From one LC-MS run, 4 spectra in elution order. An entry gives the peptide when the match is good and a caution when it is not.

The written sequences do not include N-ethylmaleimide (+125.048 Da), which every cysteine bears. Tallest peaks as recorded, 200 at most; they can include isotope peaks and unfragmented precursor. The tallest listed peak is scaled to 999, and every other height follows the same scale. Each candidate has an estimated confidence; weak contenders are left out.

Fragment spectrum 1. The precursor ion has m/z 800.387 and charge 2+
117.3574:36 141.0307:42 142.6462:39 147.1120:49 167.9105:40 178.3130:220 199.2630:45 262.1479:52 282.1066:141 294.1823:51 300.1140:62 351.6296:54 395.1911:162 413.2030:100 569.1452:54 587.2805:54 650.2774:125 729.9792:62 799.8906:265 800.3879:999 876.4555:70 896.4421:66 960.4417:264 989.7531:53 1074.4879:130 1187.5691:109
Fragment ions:
ion	m/z
y1 +K	147.1120
y6	650.2774
y10	960.4417
y11 +N	1074.4879
y12 +I	1187.5691
b3 +DPS	300.1140
b4 +I	413.2030
y10-CH4SO	896.4421
b3-H2O	282.1066
b4-H2O	395.1911
prec++	800.3879
Best match: DPSIINPAAAPM(ox)SN(deam)GK
Estimated probability: 75%

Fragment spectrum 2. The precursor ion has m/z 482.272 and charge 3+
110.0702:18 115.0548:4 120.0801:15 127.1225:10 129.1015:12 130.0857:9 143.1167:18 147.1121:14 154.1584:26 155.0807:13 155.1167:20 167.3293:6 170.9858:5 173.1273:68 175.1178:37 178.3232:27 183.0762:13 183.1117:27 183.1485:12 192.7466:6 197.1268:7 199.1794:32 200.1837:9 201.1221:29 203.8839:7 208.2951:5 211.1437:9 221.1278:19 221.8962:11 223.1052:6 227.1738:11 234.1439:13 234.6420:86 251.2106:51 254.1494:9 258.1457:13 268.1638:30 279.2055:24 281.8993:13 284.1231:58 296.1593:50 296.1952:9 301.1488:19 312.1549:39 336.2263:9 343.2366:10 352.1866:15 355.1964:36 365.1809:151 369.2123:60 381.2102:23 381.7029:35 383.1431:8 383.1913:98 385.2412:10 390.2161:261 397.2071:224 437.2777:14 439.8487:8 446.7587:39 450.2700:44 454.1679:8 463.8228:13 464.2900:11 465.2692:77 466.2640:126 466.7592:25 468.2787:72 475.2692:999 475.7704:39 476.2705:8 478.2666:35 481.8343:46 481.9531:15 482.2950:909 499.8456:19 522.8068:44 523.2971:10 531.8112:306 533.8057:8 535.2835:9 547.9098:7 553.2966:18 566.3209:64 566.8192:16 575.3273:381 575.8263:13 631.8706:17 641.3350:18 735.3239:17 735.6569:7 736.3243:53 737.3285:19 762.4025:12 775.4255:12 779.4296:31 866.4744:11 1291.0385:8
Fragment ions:
ion	m/z
y1 +R	175.1178
y3 +HR	468.2787
y3++	234.6420
y6 +PVD	779.4296
y6++	390.2161
y7++ +I	446.7587
y8++ +G	475.2692
y9++ +I	531.8112
y10++ +S	575.3273
y11++ +L	631.8706
b2 +(pyro)-EA	183.0762
b3 +L	296.1593
b4 +S	383.1913
b6 +IG	553.2966
y3-H2O	450.2700
y6-NH3	762.4025
y6-H2O++	381.2102
y6-NH3++	381.7029
y8-H2O++	466.2640
y8-NH3++	466.7592
y9-H2O++	522.8068
y9-NH3++	523.2971
y10-H2O++	566.3209
b4-H2O	365.1809
b5-H2O	478.2666
b6-H2O	535.2835
a2	155.0807
a3	268.1638
a4	355.1964
int(LS-CO)	173.1273
int(LS-H2O)	183.1117
int(IP-CO)	183.1485
int(PV)	197.1268
int(LS)	201.1221
int(IP)	211.1437
int(SIG)	258.1457
int(PVD)	312.1549
int(ALSI)	385.2412
immonium H	110.0702
y8++ isotope	475.7704
y8++ 2nd isotope	476.2705
y10-H2O++ isotope	566.8192
y10++ isotope	575.8263
Best match: (pyro)-EALSIGIPVDHRR
Estimated probability: 75%

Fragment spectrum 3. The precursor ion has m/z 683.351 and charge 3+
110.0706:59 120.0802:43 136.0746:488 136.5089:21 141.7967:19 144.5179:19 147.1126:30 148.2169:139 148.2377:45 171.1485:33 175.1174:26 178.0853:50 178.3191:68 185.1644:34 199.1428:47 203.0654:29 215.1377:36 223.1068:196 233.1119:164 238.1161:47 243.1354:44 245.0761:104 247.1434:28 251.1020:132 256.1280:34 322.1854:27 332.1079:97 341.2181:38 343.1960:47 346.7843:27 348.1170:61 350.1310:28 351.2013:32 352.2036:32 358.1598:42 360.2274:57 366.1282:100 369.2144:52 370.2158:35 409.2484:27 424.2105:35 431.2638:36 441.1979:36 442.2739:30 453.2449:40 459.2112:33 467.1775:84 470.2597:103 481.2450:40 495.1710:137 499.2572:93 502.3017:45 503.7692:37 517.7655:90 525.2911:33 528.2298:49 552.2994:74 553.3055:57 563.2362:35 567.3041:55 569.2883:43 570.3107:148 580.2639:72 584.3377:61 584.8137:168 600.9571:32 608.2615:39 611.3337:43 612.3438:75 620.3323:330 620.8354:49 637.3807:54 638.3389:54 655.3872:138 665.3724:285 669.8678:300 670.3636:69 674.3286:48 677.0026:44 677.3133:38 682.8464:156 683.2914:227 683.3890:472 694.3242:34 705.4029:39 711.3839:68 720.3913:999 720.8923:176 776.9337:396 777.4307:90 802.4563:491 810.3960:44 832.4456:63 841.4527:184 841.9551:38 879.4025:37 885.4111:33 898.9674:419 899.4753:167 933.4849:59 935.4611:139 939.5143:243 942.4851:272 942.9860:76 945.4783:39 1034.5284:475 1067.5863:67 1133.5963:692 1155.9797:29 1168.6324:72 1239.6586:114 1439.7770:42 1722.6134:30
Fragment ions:
ion	m/z
y1 +R	175.1174
y7	705.4029
y8 +P	802.4563
y9 +H	939.5143
y9++	470.2597
y11 +TQ	1168.6324
y11++	584.8137
y12 +A	1239.6586
y12++	620.3323
y13++ +V	669.8678
y14 +T	1439.7770
y14++	720.3913
y15++ +I	776.9337
y16++ +E	841.4527
y17++ +D	898.9674
y18++ +S	942.4851
b2 +YS	251.1020
b3 +D	366.1282
b4 +E	495.1710
b5 +I	608.2615
b8 +TVA	879.4025
y12-H2O++	611.3337
y14-H2O++	711.3839
y16-H2O++	832.4456
y18-H2O++	933.4849
b3-H2O	348.1170
a2	223.1068
a4	467.1775
a5	580.2639
prec-H2O+++	677.0026
int(SD)	203.0654
int(IT)	215.1377
int(EI)	243.1354
int(DE)	245.0761
int(SDE)	332.1079
int(DEI)	358.1598
int(DEIT)	459.2112
immonium H	110.0706
immonium F	120.0802
immonium Y	136.0746
y12++ isotope	620.8354
y13++ isotope	670.3636
y14++ isotope	720.8923
y15++ isotope	777.4307
y16++ isotope	841.9551
y17++ isotope	899.4753
y18++ isotope	942.9860
Best match: YSDEITVATQHPFLAAAGR via the M+1 peak
Estimated probability: 90%

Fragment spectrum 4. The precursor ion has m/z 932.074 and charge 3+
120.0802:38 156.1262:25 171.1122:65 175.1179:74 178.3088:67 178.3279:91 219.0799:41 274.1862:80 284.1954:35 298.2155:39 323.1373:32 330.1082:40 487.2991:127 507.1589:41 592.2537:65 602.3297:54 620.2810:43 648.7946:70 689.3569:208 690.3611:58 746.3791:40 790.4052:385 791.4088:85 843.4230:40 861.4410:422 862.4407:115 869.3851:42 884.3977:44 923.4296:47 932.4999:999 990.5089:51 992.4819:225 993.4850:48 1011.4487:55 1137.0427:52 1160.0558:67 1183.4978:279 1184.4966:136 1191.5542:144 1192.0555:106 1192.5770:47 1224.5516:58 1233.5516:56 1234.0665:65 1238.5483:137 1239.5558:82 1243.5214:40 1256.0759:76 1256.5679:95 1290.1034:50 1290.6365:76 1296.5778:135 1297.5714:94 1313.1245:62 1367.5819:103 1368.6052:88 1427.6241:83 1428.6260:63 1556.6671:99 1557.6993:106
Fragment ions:
ion	m/z
y1 +R	175.1179
y2 +V	274.1862
y4 +NV	487.2991
y5 +D	602.3297
y6 +S	689.3569
y7 +T	790.4052
y8 +A	861.4410
y9 +M	992.4819
b6	620.2810
b9 +YLD	1011.4487
b11 +GD	1183.4978
b11++	592.2537
b12 +I	1296.5778
b12++	648.7946
y8-H2O	843.4230
y6 isotope	690.3611
y7 isotope	791.4088
y8 isotope	862.4407
y9 isotope	993.4850
b11 isotope	1184.4966
b12 isotope	1297.5714
Best match: ANEPHAYLDGDIM(ox)ECMATSDNVVR via the M+2 peak
Estimated probability: 60%
Alternatives: ANEPHAYLDGDIMECM(ox)ATSDNVVR via the M+2 peak (confidence 35%)

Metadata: Species in the dataset: Yarrowia lipolytica and Rhodotorula toruloides. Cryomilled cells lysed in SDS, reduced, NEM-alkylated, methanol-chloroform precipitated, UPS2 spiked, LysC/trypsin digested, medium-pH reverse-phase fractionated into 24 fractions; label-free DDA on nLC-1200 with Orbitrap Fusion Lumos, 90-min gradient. Experimental condition: strain: IFO0880; material: cells; method: label-free data-dependent acquisition, Orbitrap Fusion Lumos. Enzyme: trypsin. Spectra were acquired by HCD fragmentation.